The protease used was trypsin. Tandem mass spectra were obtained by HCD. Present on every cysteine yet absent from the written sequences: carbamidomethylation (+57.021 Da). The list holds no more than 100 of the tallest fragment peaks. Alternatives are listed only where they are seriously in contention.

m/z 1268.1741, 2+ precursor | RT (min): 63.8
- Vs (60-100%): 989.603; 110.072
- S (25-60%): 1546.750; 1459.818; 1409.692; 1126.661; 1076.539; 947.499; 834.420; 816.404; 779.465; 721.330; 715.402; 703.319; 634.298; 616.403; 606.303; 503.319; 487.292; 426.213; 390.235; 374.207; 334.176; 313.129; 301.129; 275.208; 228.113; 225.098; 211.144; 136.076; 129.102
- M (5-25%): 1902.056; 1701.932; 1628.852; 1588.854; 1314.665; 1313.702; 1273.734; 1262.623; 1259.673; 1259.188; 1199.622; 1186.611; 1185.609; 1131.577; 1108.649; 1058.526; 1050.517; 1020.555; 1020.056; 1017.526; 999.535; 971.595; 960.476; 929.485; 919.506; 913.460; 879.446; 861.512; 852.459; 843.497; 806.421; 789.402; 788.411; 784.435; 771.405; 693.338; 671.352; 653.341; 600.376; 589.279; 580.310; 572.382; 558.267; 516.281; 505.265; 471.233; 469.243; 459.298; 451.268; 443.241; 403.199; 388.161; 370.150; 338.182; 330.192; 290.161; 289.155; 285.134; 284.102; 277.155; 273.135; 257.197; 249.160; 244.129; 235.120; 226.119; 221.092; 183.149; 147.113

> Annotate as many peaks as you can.
y1 +K = 147.113, y2 +K = 275.208, y3 +D = 390.235, y4 +L = 503.319, y5 +L = 616.403, y6 +Y = 779.465, y8 +PL = 989.603, y9 +H = 1126.661, y10 +F = 1273.734, y11 +W = 1459.818, y12 +E = 1588.854, y13 +L = 1701.932, y15 +SL = 1902.056, y16(2+) +H = 1020.056, b2 +YG = 221.092, b3 +L = 334.176, b5 +YH = 634.298, b6 +S = 721.330, b7 +L = 834.420, b8 +L = 947.499, b9 +E = 1076.539, b10 +W = 1262.623, b11 +F = 1409.692, b12 +H = 1546.750, b15(2+) +PLY = 960.476, y1-18 = 129.102, y2-18 = 257.197, y8-18 = 971.595, y9-18 = 1108.649, b6-18 = 703.319, b7-18 = 816.404, b8-18 = 929.485, b9-18 = 1058.526, b19-17(2+) = 1186.611, a5 = 606.303, a6 = 693.338, a7 = 806.421, a8 = 919.506, precursor-17(2+) = 1259.673, PL-28 internal = 183.149, PL internal = 211.144, HS internal = 225.098, HP internal = 235.120, DK internal = 244.129, LY-28 internal = 249.160, YH-28 internal = 273.135, LY internal = 277.155, FH internal = 285.134, YH internal = 301.129, HSL internal = 338.182, YHS-18 internal = 370.150, PLY internal = 374.207, YHS internal = 388.161, HSLL internal = 451.268, GLYH internal = 471.233, PLYL internal = 487.292, YLLD internal = 505.265, PLYLL internal = 600.376, PLYLLD internal = 715.402, immonium H = 110.072, immonium Y = 136.076, y16(2+)+i = 1020.555

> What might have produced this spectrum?
1) YGLYHSLLEWFHPLYLLDKK (99%)

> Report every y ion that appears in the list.
y1, y2, y3, y4, y5, y6, y8, y9, y10, y11, y12, y13, y15 and y16.

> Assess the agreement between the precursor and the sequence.
The calculated m/z is 1268.1754, so the error is -1.0 ppm.

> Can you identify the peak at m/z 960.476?
For m/z 960.476, the assignment is b15(2+): the first 15 residues (YGLYHSLLEWFHPLY), charge 2+.

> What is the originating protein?
Tissue alpha-L-fucosidase (FUCA1, P04066), residues 179 to 198.